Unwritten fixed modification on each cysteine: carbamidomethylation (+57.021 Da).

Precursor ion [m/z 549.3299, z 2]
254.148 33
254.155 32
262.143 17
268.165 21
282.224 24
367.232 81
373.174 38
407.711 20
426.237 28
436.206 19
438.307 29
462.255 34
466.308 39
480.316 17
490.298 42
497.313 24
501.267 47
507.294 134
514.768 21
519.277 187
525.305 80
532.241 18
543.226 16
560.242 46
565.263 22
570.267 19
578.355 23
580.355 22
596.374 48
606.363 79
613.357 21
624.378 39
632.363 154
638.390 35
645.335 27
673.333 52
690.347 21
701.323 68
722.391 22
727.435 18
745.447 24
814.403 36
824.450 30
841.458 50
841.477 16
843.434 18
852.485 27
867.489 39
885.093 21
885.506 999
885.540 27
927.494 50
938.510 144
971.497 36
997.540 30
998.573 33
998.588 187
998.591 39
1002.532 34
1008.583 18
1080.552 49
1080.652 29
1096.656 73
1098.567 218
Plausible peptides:
* VIGT[Dehydrated]LLGTVDK [85%]
Modifications: dehydration on T4 | Precursor error: -3.6 ppm | Source protein: Eukaryotic translation initiation factor 3 subunit F (Eif3f, Q9DCH4) | Residues: 120-130 | Organism: Mus musculus | Observed mass: 1096.645 Da | Stretches of unproven order: G3-T4, T8-V9, D10-K11
Fragment assignments:
mz,ion
885.506,y9
519.277,y5
998.588,y10
632.363,y6
367.232,int(IGT[Dehydrated]L)
501.267,y5-18
867.489,y9-18
466.308,b5
373.174,int(GTVD)
462.255,y4
254.148,int(IGT[Dehydrated])
438.307,a5
745.447,y7
727.435,y7-18
262.143,y2

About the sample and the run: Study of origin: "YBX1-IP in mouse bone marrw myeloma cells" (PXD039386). Source organism: Mus musculus. Cell lysis, YBX1 immunoprecipitation, SDS-PAGE, in-gel reduction (DTT), alkylation (iodoacetamide) and trypsin digestion, peptide extraction with acetonitrile/formic acid; LC-MS/MS on Q Exactive HF. Sample conditions: material: bone marrow myeloma cells; treatment: immunoprecipitation with anti-YBX1 antibody; extract: YBX1 immunoprecipitate, in-gel trypsin digest. Digestion was done with trypsin. Fragmentation by CID; spectra measured on Q Exactive HF.